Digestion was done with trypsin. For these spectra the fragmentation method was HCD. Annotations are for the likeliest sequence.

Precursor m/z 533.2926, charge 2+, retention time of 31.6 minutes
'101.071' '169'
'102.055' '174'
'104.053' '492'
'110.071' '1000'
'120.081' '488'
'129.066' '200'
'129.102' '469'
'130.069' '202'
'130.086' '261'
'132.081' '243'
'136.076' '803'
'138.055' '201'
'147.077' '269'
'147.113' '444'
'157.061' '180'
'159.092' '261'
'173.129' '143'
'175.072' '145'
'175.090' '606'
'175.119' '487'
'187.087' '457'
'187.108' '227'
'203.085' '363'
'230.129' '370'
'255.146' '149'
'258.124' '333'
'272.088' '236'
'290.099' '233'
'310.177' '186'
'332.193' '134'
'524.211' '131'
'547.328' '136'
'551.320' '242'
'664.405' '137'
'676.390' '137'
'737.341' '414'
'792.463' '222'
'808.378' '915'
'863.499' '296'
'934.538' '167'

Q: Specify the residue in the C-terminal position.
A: Lysine [K].

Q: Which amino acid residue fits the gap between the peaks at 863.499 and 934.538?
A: Delta = 71.039; match: alanine (A) (residue mass 71.037).

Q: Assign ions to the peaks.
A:
y1 +K 147.113
y2 +Y 310.177
y5 +GAL 551.320
y6 +I 664.405
y8 +GA 792.463
y9 +A 863.499
y10 +A 934.538
b2 +MA 203.085
y1-H2O 129.102
y1-NH3 130.086
a2 175.090
Imm-M 104.053
Imm-Y 136.076

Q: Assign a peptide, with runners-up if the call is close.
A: {"MAAGAIGALYK": 0.99}

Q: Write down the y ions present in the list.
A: y1, y2, y5, y6, y8, y9 and y10.

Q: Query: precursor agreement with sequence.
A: Using the theoretical m/z of 533.2917, one obtains an error of +1.7 ppm.